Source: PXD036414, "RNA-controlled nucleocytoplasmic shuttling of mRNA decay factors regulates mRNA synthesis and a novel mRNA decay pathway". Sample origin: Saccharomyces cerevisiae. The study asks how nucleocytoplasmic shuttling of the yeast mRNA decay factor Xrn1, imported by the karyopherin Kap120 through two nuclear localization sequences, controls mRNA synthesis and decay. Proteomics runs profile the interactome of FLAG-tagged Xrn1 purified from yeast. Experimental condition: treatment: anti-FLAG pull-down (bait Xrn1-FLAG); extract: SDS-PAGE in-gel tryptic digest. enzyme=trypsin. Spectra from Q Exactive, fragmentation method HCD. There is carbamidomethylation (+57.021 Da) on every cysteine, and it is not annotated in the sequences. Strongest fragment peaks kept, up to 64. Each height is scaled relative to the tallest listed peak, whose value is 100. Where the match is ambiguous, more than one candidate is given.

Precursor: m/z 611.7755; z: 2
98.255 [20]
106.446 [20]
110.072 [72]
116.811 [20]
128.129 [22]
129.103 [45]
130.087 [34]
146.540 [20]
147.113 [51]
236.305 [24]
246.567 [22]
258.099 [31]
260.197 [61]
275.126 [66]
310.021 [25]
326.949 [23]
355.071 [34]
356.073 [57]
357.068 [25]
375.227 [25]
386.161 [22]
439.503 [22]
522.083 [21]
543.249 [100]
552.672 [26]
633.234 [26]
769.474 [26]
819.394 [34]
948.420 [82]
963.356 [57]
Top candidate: HHENDQSDIK
Assignment confidence: 99%
PTMs: none | Intensity explained: 61% | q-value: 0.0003 | Source protein: RNA polymerase-associated protein RTF1 (RTF1, P53064) | Protein's organism: Saccharomyces cerevisiae | Order taken from the database: N4-D5, Q6-S7
Ion assignments:
* 110.07 = immonium H
* 129.10 = y1-18
* 130.09 = y1-17
* 147.11 = y1
* 260.20 = y2
* 275.13 = b2
* 375.23 = y3
* 386.16 = b3-18
* 543.25 = y9^2
* 633.23 = b5
* 819.39 = y7
* 948.42 = y8
* 963.36 = b8